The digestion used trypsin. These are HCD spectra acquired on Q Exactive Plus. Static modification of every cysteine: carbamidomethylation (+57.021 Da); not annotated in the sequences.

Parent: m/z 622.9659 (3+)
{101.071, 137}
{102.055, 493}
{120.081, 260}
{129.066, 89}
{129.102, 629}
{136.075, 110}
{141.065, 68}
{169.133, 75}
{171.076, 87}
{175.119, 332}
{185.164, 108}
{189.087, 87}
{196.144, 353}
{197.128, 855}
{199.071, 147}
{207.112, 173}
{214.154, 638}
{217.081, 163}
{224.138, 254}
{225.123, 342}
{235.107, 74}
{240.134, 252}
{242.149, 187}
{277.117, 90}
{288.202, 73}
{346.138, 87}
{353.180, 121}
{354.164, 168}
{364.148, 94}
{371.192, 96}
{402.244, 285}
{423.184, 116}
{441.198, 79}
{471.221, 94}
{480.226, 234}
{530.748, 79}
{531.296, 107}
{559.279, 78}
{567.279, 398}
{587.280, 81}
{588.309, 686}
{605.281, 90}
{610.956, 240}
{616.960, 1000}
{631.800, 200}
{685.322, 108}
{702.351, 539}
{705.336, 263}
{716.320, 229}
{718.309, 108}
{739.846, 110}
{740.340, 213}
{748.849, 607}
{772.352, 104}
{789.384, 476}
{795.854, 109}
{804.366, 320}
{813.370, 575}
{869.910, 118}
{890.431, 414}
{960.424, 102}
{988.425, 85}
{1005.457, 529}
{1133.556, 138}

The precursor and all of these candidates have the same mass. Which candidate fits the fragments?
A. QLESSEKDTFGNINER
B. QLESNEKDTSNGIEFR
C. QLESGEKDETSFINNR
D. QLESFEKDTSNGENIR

QLESFEKDTSNGENIR, labeled D. Matches among the b and y ions: 9 for A, 7 for B, 7 for C and 17 for D.

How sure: 99%
What each peak is: a1 = 101.071, imm(E) = 102.055, imm(F) = 120.081, internal TS-H2O = 171.076, y1 = 175.119, internal TS = 189.087, internal ES-H2O = 199.071, internal SF-CO = 207.112, a2 = 214.154, internal ES = 217.081, b2-H2O = 224.138, b2-NH3 = 225.123, internal SF = 235.107, b2 = 242.149, internal FE = 277.117, y2 = 288.202, internal ESF-H2O = 346.138, b3-H2O = 353.180, b3-NH3 = 354.164, internal ESF = 364.148, b3 = 371.192, y3 = 402.244, b4-NH3 = 441.198, b8-H2O++ = 480.226, b9-H2O++ = 530.748, y10++ = 567.279, b5-H2O = 587.280, y5 = 588.309, parent-H2O+++ = 616.960, y11++ = 631.800, y6-NH3 = 685.322, y6 = 702.351, y12++ = 705.336, b6-H2O = 716.320, y13-H2O++ = 739.846, y13-NH3++ = 740.340, y13++ = 748.849, y7-NH3 = 772.352, y7 = 789.384, y14-H2O++ = 804.366, y14++ = 813.370, y15++ = 869.910, y8 = 890.431, b8-NH3 = 960.424, y9-NH3 = 988.425, y9 = 1005.457, y10 = 1133.556